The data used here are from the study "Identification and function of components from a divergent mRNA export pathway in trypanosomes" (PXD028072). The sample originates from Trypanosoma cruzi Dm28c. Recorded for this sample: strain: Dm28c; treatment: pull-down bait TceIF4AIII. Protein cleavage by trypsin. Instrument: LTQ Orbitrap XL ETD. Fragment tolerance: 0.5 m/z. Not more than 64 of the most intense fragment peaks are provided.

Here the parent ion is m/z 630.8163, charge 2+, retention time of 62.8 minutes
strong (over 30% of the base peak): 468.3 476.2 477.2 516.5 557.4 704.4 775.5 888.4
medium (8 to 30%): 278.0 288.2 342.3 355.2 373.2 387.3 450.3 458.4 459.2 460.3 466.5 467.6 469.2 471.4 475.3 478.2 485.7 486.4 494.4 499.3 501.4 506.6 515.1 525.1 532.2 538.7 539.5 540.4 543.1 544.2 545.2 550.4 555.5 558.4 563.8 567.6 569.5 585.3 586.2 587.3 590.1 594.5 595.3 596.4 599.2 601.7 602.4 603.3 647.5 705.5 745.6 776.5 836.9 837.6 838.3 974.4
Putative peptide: DAGT[+27.9949]IAGMEVLR
Chance of being right: 50%
Also possible: [+27.9949]-DAGTIAGMEVLR (prob. 35%)
The site of the modification is ambiguous.
Measured neutral mass: 1259.618 Da
Annotation, assuming the first: 288.2: y2, 355.2: b4-H2O, 373.2: b4, 387.3: y3, 458.4: a5, 468.3: b5-H2O, 469.2: b5-H2O isotope, 486.4: b5, 516.5: y4, 557.4: b6, 558.4: b6 isotope, 647.5: y5, 704.4: y6, 705.5: y6 isotope, 745.6: b8, 775.5: y7, 776.5: y7 isotope, 888.4: y8